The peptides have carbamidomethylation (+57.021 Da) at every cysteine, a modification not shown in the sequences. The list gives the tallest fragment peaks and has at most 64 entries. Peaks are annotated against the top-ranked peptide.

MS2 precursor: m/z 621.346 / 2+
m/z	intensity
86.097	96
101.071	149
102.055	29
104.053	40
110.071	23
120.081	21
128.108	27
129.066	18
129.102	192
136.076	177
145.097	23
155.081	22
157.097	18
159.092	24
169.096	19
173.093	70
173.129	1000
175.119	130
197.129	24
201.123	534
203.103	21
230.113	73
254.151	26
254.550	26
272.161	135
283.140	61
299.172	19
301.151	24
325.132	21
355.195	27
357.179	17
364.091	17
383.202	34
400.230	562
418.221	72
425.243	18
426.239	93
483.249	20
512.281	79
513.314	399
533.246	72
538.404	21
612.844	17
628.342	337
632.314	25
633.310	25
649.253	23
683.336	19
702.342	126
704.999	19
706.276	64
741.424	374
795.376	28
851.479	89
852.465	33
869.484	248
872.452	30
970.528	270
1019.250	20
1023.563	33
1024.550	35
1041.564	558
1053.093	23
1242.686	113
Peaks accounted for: 175.119 is y1 +R; 400.230 is y3 +PQ; 513.314 is y4 +I; 628.342 is y5 +D; 741.424 is y6 +L; 869.484 is y7 +Q; 970.528 is y8 +T; 1041.564 is y9 +A; 201.123 is b2 +TV; 272.161 is b3 +A; 383.202 is y3-NH3; 851.479 is y7-H2O; 852.465 is y7-NH3; 426.239 is y7-H2O^2; 1023.563 is y9-H2O; 1024.550 is y9-NH3; 512.281 is y9-H2O^2; 254.151 is b3-H2O; 355.195 is b4-H2O; 173.129 is a2; 145.097 is AT-CO internal; 155.081 is AT-H2O internal; 173.093 is AT internal; 230.113 is TQ internal; 283.140 is ATQ-H2O internal; 301.151 is ATQ internal; 357.179 is QLD internal; 86.097 is imm L/I; 101.071 is imm Q
Candidate: TVATQLDIPQR
How sure: secure
Formula: C53H92N16O18; Theoretical neutral mass: 1240.6776 Da; Share of listed intensity explained: 79%; Backbone bonds with an ion: 8 of 10; Protein's organism: Nematostella vectensis

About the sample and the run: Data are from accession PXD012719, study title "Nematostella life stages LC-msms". This sample is of Nematostella vectensis origin. Digested with trypsin. The measurements were made on Q Exactive. The peak lists were processed by MaxQuant, which moves fragments of known charge to their 1+ m/z.